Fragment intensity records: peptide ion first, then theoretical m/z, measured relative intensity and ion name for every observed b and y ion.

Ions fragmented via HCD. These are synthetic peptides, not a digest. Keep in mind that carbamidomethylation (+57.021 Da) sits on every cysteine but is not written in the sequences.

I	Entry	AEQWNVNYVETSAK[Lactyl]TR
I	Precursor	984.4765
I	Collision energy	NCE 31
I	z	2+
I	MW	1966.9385
[1240.617, 100] y10
[329.146, 74] b3
[864.442, 74] y7
[963.511, 68] y8
[735.400, 49] y6
[175.119, 48] y1
[1339.685, 41] y11
[1126.574, 40] y9
[1453.728, 38] y12
[201.087, 36] b2
[515.225, 34] b4
[634.352, 33] y5
[276.167, 25] y2
[629.268, 23] b5
[728.336, 20] b6
[1639.807, 18] y13
[547.320, 15] y4
[476.283, 11] y3
[1005.442, 7] b8
[1104.511, 4] b9
[842.379, 3] b7
[820.407, 2] y13++
[727.368, 1] y12++
[846.897, 1] b14++
$$$$

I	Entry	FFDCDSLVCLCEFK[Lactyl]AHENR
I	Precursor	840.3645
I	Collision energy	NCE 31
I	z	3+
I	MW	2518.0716
[175.119, 100] y1
[1102.528, 49] y8
[410.171, 41] b3
[626.300, 34] y5
[826.417, 34] y6
[289.162, 19] y2
[418.204, 19] y3
[768.340, 19] y11++
[555.263, 16] y4
[973.485, 16] y7
[1112.975, 4] y17++
[295.144, 3] b2
[1051.444, 3] b16++
[772.261, 3] b6
[1115.966, 1] b17++
$$$$

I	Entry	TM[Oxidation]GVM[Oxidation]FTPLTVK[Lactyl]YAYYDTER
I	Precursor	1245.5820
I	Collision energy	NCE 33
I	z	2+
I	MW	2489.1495
[1690.832, 100] y13
[405.209, 27] y3
[1280.579, 27] y9
[1080.463, 23] y8
[1480.695, 20] y11
[249.090, 19] b2
[306.112, 19] b3
[917.400, 17] y7
[405.180, 16] b4
[1379.648, 16] y10
[1791.880, 14] y14
[846.363, 14] y6
[683.299, 12] y5
[175.119, 11] y1
[520.236, 8] y4
[1938.948, 8] y15
[552.216, 5] b5
[800.332, 5] b7
[1593.780, 4] y12
[699.284, 3] b6
[304.162, 3] y2
[845.920, 1] y13++
[1010.469, 1] b9
[690.328, 1] y10++
$$$$

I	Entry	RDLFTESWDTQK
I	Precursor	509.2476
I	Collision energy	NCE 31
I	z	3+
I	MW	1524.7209
[532.288, 100] b4
[491.246, 83] y4
[385.219, 76] b3
[764.357, 68] y6
[762.378, 48] b6
[677.325, 44] y5
[376.219, 39] y3
[147.113, 37] y1
[633.336, 31] b5
[272.135, 31] b2
[849.410, 25] b7
[246.127, 17] y4++
[275.171, 16] y2
[893.400, 15] y7
[382.682, 12] y6++
[317.171, 12] b5++
[339.166, 10] y5++
[994.448, 10] y8
[425.209, 2] b7++
[1035.489, 2] b8
[497.727, 1] y8++
[1150.516, 1] b9
$$$$

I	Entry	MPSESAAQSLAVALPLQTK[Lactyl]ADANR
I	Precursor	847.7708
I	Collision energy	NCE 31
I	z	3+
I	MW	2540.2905
[1185.622, 100] y10
[1073.493, 22] b11
[593.315, 20] y10++
[975.485, 18] y8
[889.372, 15] b9
[546.263, 14] y5
[360.199, 14] y3
[175.119, 12] y1
[1298.706, 8] y11
[649.857, 8] y11++
[1088.569, 8] y9
[1002.456, 8] b10
[1369.743, 7] y12
[746.379, 6] y6
[488.246, 6] y8++
[1243.599, 6] b13
[674.281, 5] b7
[802.340, 3] b8
[1172.562, 3] b12
[289.162, 2] y2
[1468.812, 2] y13
[1539.849, 1] y14
[229.101, 1] b2
[373.693, 1] y6++
[1694.878, 1] b17
[1356.683, 1] b14
[424.217, 1] y7++
[1034.043, 1] b20++
[603.244, 1] b6
[685.375, 1] y12++
[238.117, 1] y4++
[532.207, 1] b5
$$$$

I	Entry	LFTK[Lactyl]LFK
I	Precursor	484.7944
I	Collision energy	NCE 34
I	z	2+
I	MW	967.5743
[708.429, 100] y5
[855.497, 56] y6
[407.265, 34] y3
[294.181, 30] y2
[607.381, 23] y4
[147.113, 18] y1
[261.160, 16] b2
[562.324, 11] b4
[354.718, 2] y5++
$$$$

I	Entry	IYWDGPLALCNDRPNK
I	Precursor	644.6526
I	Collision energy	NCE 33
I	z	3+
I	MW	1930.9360
[1016.494, 100] y8
[677.848, 84] y12++
[903.410, 80] y7
[1087.531, 73] y9
[828.402, 52] y14++
[735.362, 49] y13++
[277.155, 34] b2
[649.338, 33] y11++
[514.310, 28] y4
[743.379, 24] y6
[544.269, 19] y9++
[1469.717, 19] y13
[358.208, 18] y3
[147.113, 16] y1
[1200.615, 16] y10
[1354.690, 13] y12
[909.933, 10] y15++
[1297.668, 10] y11
[508.751, 8] y8++
[600.811, 7] y10++
[629.337, 6] y5
[261.156, 4] y2
$$$$

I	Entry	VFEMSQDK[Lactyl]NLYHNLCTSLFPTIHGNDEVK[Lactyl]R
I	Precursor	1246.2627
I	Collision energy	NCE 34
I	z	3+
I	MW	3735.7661
[1337.681, 100] y11
[1026.496, 62] y8
[889.437, 60] y7
[247.144, 37] b2
[376.187, 34] b3
[669.344, 31] y11++
[603.346, 27] y4
[1484.749, 26] y12
[513.752, 20] y8++
[742.878, 18] y12++
[175.119, 17] y1
[1139.580, 14] y9
[1240.628, 12] y10
[718.373, 7] y5
[570.294, 7] y9++
[1597.833, 5] y13
[1678.753, 5] b13
[375.235, 5] y2
[1684.865, 5] y14
[832.416, 4] y6
$$$$